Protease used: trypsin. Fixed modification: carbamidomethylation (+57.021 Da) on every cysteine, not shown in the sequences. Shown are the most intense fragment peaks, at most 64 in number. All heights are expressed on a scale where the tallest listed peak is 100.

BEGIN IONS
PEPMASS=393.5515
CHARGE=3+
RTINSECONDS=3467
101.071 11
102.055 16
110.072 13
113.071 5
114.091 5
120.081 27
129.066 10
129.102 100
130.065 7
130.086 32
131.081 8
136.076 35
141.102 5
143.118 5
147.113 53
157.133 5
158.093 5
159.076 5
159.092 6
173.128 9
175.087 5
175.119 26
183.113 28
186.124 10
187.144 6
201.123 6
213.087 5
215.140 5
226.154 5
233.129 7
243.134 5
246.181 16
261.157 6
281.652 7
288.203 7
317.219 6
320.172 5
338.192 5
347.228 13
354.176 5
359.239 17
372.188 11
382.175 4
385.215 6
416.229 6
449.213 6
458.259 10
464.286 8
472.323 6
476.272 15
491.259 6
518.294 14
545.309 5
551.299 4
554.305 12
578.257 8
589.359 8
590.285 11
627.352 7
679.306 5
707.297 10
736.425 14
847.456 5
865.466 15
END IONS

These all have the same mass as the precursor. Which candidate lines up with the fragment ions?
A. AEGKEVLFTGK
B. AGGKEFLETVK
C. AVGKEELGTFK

AGGKEFLETVK, listed as B.

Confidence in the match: 99%
Peak labels:
y1: 147.11
y2: 246.18
y3: 347.23
y4: 476.27
y5: 589.36
y6: 736.43
y7: 865.47
y10++: 554.31
b2: 129.07
y1-H2O: 129.10
y1-NH3: 130.09
y4-H2O: 458.26
y7-H2O: 847.46
a2: 101.07
a3: 158.09
GGKE internal: 372.19
KEFL internal: 518.29
imm(E): 102.06
imm(F): 120.08